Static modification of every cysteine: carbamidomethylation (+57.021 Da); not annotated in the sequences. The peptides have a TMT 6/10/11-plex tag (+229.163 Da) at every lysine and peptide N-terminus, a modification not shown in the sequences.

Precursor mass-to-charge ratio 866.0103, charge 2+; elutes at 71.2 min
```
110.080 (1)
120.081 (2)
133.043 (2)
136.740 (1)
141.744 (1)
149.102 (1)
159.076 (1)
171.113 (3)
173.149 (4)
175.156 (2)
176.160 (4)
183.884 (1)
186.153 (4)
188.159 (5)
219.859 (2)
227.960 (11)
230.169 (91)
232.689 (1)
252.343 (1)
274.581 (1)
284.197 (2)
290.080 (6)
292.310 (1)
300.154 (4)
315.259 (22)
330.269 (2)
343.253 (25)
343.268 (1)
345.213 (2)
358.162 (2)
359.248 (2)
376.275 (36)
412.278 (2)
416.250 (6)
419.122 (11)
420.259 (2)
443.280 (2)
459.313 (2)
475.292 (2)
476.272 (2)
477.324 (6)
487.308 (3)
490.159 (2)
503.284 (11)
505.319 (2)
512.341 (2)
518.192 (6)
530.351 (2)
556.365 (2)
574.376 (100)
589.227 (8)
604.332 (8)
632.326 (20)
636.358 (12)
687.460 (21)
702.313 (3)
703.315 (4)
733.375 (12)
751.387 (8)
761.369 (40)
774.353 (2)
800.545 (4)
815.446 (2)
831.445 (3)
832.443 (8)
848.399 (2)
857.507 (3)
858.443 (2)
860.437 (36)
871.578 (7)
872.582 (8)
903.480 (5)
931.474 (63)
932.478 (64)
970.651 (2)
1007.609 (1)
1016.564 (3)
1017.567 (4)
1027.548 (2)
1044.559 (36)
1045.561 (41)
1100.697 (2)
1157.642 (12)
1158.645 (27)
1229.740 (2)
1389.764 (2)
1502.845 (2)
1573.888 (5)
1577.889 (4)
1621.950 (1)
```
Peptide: ICEEVAIIPTK
Assignment confidence: near certain
Formula: C72[13C]8H137N15[15N]2O22S
Monoisotopic mass: 1730.0054 Da
Mass error: +0.4 ppm
Backbone bonds with an ion: 10 of 10
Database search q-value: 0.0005
Protein match: Small ribosomal subunit protein eS17 (RpS17, P17704)
Organism: Drosophila melanogaster
Measured neutral mass: 1730.006 Da
Interpreted peaks:
C(cam) immonium	133.043
int. VA	171.113
cleaved tag	230.169
int. VAI	284.197
int. CE	290.080
int. EVA	300.154
a1	315.259
b1	343.253
int. EEV	358.162
y1-17	359.248
y1	376.275
int. CEE	419.122
y2-18	459.313
a2	475.292
y2	477.324
b2	503.284
int. CEEV	518.192
y3-18	556.365
y3	574.376
a3	604.332
b3	632.326
y4	687.460
a4	733.375
b4	761.369
y5	800.545
a5	832.443
b5	860.437
y6	871.578
y6+i	872.582
a6	903.480
b6	931.474
b6+i	932.478
y7	970.651
a7	1016.564
b7	1044.559
b7+i	1045.561
b8	1157.642

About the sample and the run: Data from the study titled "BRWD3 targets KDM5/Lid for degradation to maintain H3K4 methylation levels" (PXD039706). The sample derives from Drosophila melanogaster. Experimental condition: material: embryos; time: 18-24 h after egg laying; extract: anti-HA immunoprecipitation; mixed conditions: BRWD3-HA IP and Oregon-R control IP, 3 replicates each. Digest: trypsin. Precursors were fragmented using HCD; instrument: Orbitrap Fusion.